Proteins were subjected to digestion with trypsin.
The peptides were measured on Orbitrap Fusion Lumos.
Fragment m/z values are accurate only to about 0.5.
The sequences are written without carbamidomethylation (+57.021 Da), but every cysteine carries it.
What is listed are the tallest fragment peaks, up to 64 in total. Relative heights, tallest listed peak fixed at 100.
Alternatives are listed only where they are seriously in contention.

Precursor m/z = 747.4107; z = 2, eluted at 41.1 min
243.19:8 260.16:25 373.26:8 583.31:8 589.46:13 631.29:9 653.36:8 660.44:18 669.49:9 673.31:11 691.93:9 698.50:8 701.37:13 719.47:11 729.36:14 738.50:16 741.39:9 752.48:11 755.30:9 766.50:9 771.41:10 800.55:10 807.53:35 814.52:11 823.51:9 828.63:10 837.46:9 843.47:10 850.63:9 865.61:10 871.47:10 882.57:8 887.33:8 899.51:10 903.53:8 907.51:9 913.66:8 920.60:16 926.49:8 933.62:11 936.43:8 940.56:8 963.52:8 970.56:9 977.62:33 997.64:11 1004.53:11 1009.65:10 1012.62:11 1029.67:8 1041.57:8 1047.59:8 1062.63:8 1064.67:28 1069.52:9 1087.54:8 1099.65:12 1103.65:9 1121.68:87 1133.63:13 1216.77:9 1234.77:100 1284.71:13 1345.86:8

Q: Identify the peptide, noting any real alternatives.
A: MQLGSGLFASLITR
Probability: 99%

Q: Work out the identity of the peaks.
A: [(243.19, "b2-17"), (260.16, "b2"), (373.26, "b3"), (589.46, "y5"), (660.44, "y6"), (738.50, "p-18(2+)"), (807.53, "y7"), (903.53, "y8-17"), (920.60, "y8"), (977.62, "y9"), (1047.59, "y10-17"), (1064.67, "y10"), (1087.54, "b11-18"), (1103.65, "y11-18"), (1121.68, "y11"), (1216.77, "y12-18"), (1234.77, "y12"), (1345.86, "y13-17")]